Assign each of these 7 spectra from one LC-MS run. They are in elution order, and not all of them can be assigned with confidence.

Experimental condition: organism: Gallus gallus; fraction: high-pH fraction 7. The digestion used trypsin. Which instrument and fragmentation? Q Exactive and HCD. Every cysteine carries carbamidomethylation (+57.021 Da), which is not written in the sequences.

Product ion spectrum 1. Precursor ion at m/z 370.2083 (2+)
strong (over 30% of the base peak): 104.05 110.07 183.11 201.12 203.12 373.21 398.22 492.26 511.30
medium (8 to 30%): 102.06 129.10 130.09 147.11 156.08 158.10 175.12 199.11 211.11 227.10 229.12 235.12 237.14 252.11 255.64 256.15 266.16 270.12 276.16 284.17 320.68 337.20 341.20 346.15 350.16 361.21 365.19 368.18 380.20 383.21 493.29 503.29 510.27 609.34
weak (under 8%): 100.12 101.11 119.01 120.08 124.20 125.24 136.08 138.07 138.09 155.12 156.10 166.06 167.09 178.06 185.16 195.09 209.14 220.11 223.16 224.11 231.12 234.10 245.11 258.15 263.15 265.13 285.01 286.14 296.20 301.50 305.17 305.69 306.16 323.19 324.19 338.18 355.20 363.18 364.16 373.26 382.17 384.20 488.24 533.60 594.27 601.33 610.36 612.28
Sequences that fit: {"EVIGGHK": "95%"}
Modifications: none
Elemental formula: C32H54N10O10
Monoisotopic mass: 738.4024 Da
Precursor neutral mass: 738.402 Da
Peak identities: 101.11: immonium K | 102.06: a1 | 110.07: immonium H | 129.10: y1-H2O | 130.09: y1-NH3 | 147.11: y1 | 201.12: a2 | 211.11: b2-H2O | 229.12: b2 | 252.11: int(GGH) | 256.15: y5^2 | 266.16: y2-H2O | 284.17: y2 | 305.69: y6^2 | 323.19: y3-H2O | 324.19: b3-H2O | 341.20: y3 | 361.21: parent-H2O^2 | 365.19: int(IGGH) | 380.20: y4-H2O | 398.22: y4 | 511.30: y5 | 610.36: y6

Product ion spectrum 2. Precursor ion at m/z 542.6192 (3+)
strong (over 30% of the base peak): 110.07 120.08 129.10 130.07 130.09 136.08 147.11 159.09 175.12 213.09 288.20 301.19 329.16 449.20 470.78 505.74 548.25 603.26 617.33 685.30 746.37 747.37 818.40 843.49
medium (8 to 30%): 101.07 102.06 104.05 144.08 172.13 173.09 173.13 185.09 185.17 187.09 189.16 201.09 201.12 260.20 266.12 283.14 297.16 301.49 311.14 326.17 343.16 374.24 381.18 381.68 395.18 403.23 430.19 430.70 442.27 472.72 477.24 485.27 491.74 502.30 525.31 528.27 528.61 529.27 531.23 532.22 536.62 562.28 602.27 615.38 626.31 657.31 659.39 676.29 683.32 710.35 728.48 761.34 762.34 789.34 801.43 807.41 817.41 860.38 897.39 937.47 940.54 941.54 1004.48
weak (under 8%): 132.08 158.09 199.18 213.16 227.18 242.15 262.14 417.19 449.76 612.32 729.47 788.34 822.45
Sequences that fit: {"VNEDDIPNLINTLR": "50%"}
Precursor neutral mass: 1624.836 Da
Peak identities: 158.09: y1-NH3 | 175.12: y1 | 288.20: y2 | 343.16: b3 | 470.78: y8^2 | 485.27: y4-H2O | 536.62: parent-H2O^3 | 843.49: y7 | 897.39: b8 | 940.54: y8

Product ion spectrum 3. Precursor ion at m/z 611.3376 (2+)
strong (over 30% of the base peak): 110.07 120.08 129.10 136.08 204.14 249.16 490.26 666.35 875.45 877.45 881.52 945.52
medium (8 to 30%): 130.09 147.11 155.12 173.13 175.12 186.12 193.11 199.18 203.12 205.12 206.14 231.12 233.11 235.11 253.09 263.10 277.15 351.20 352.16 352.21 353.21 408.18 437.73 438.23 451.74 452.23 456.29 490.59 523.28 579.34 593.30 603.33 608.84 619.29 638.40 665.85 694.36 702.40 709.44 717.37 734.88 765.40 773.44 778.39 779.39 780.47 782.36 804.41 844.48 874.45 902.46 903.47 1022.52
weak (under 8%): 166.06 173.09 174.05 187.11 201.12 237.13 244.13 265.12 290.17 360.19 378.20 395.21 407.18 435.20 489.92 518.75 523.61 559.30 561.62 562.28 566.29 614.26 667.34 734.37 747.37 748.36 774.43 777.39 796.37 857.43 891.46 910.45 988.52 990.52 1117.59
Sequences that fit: {"LYTAAVM(ox)PALR": "95%"}
Modifications: oxidation on M7
Elemental formula: C55H92N14O15S
Monoisotopic mass: 1220.6587 Da
Precursor neutral mass: 1220.661 Da
Peak identities: 136.08: immonium Y | 175.12: y1 | 249.16: a2 | 277.15: b2 | 360.19: b3-H2O | 378.20: b3 | 456.29: y4 | 579.34: parent-CH4SO^2 | 603.33: y5 | 638.40: y6-CH4SO | 702.40: y6 | 709.44: y7-CH4SO | 748.36: b7-H2O | 773.44: y7 | 780.47: y8-CH4SO | 844.48: y8 | 881.52: y9-CH4SO | 945.52: y9

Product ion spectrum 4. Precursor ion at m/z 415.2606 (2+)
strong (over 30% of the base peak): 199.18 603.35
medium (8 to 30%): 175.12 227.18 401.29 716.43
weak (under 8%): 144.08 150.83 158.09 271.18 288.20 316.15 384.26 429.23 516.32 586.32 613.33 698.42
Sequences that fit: not identified
Precursor neutral mass: 828.507 Da

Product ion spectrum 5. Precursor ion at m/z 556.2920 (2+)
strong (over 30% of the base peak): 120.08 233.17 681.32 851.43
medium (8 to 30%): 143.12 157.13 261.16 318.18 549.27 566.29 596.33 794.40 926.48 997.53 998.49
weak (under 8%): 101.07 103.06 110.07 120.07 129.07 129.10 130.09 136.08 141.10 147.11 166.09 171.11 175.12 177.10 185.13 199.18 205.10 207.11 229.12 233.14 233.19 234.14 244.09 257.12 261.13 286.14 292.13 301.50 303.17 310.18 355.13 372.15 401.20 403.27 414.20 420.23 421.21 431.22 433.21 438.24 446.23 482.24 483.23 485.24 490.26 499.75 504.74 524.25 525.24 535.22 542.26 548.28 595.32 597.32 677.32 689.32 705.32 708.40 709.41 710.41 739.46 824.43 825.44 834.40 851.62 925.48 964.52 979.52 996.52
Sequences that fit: {"LFGIDQQYK": "99%"}
Modifications: none
Elemental formula: C52H78N12O15
Monoisotopic mass: 1110.5710 Da
Precursor neutral mass: 1110.569 Da
Peak identities: 101.07: immonium Q | 120.08: immonium F | 129.10: y1-H2O | 130.09: y1-NH3 | 136.08: immonium Y | 143.12: int(GI-CO) | 147.11: y1 | 171.11: int(GI) | 177.10: int(FG-CO) | 205.10: int(FG) | 229.12: int(ID) | 233.17: a2 | 244.09: int(DQ) | 257.12: int(QQ) | 261.16: b2 | 286.14: int(GID) | 292.13: int(QY) | 310.18: y2 | 318.18: b3 | 372.15: int(DQQ) | 414.20: int(GIDQ) | 420.23: y3-H2O | 421.21: y3-NH3 | 433.21: int(FGID) | 438.24: y3 | 485.24: int(IDQQ) | 499.75: y8^2 | 535.22: int(DQQY) | 548.28: y4-H2O | 549.27: y4-NH3 | 566.29: y4 | 681.32: y5 | 794.40: y6 | 834.40: y7-NH3 | 851.43: y7 | 998.49: y8

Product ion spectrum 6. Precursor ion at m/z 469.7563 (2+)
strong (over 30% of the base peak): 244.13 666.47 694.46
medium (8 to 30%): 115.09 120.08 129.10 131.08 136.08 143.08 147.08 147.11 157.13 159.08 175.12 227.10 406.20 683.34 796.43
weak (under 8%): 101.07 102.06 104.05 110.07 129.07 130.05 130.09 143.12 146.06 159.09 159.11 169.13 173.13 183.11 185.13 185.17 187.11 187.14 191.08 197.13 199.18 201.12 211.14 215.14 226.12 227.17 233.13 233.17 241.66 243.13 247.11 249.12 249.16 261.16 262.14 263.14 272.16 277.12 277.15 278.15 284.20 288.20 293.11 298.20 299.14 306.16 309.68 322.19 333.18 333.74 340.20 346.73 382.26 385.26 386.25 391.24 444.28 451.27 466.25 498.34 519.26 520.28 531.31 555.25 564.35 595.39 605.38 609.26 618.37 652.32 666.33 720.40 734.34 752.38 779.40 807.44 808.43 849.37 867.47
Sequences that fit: {"AALYELMK": "98%"}
Modifications: none
Elemental formula: C43H71N9O12S
Monoisotopic mass: 937.4943 Da
Precursor neutral mass: 937.498 Da
Peak identities: 102.06: immonium E | 104.05: immonium M | 115.09: a2 | 129.10: y1-H2O | 130.09: y1-NH3 | 136.08: immonium Y | 143.08: b2 | 147.11: y1 | 278.15: y2 | 391.24: y3 | 520.28: y4 | 683.34: y5 | 779.40: y6-NH3 | 796.43: y6 | 867.47: y7

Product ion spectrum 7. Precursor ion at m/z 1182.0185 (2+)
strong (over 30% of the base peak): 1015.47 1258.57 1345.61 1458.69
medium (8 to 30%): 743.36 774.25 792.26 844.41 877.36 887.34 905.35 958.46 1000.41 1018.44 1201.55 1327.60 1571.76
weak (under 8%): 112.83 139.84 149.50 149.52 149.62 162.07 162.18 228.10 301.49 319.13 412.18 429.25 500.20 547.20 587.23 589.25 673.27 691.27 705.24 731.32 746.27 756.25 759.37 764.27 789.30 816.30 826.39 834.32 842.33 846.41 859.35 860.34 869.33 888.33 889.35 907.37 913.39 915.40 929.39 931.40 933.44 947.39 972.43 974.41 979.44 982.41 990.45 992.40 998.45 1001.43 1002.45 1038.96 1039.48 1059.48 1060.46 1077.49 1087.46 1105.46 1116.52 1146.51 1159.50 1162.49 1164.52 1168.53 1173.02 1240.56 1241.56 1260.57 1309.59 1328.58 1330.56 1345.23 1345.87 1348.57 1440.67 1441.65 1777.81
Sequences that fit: no reliable match
Precursor neutral mass: 2362.022 Da